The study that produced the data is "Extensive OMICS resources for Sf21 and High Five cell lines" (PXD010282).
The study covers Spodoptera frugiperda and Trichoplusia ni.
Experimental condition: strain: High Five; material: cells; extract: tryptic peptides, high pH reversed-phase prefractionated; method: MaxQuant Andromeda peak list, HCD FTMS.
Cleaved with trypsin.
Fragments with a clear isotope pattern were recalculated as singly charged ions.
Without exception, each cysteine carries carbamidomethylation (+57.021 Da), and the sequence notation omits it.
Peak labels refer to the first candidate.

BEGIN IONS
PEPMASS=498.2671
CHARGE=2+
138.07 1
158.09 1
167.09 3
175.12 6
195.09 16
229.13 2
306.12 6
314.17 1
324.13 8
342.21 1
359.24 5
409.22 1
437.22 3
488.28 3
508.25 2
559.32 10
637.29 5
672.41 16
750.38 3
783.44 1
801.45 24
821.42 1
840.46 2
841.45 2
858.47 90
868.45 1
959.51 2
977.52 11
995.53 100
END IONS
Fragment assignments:
- 175.12: y1+
- 359.24: y3+
- 488.28: y4+
- 559.32: y5+
- 672.41: y6+
- 801.45: y7+
- 858.47: y8+
- 195.09: b2+
- 324.13: b3+
- 437.22: b4+
- 508.25: b5+
- 637.29: b6+
- 750.38: b7+
- 821.42: b8+
- 158.09: y1-NH3+
- 229.13: y2-NH3+
- 342.21: y3-NH3+
- 783.44: y7-H2O+
- 840.46: y8-H2O+
- 841.45: y8-NH3+
- 306.12: b3-H2O+
- 167.09: a2+
- 409.22: a4+
- 995.53: prec+
- 314.17: int. ELA
Match: HGELAELAR
Estimated confidence: near certain, 99%
Formula: C42H70N14O14 | Calculated monoisotopic mass: 994.5196 Da | Intensity explained: 95% | Bonds covered: 8 of 8 | Observed mass: 994.520 Da